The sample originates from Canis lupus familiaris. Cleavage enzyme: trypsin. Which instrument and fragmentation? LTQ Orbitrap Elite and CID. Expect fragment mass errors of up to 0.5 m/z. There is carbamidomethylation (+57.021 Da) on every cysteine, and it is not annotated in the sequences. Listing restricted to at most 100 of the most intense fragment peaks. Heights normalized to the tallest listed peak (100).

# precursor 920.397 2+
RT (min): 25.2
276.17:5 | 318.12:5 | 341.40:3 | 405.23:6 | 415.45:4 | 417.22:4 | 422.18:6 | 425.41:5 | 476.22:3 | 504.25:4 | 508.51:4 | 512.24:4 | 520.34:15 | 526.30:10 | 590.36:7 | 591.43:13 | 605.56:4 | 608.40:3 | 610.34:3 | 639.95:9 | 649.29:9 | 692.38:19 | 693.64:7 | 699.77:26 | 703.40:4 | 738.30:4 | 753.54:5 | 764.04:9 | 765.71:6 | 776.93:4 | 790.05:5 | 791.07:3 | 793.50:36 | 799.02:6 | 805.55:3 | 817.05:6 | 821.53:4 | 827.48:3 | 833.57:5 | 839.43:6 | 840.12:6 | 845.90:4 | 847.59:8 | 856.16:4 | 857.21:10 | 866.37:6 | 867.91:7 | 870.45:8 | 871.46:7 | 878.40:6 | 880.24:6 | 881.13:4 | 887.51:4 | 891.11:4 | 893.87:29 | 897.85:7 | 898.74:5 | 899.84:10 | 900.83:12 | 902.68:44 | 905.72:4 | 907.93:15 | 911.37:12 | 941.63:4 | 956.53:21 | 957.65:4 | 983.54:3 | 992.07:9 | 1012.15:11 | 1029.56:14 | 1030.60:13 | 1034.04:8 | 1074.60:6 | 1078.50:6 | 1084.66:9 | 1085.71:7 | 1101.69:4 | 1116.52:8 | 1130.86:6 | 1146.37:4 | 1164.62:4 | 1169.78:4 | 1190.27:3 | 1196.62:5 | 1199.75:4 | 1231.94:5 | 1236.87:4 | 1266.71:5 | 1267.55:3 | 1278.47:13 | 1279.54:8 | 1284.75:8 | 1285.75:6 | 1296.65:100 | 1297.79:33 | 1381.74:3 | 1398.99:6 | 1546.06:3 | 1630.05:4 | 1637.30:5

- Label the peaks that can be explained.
  y11 1296.65, y7 793.50, y11 13C 1297.79, y12++ 699.77, y8 956.53, y6 692.38, y4 520.34, b9-H2O 1029.56, y5 591.43, prec-H2O++ 911.37, b5-H2O 526.30, y13++ 764.04, y11-H2O++ 639.95, y9 1084.66, y9 13C 1085.71, y3 405.23, b8-H2O 866.37, y2 276.17, y8 13C 957.65, y10 1199.75, b7-H2O 738.30

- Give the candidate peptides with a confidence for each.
  EPSETPDQYTTADETR - 99%

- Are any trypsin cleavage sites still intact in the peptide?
  The peptide contains none.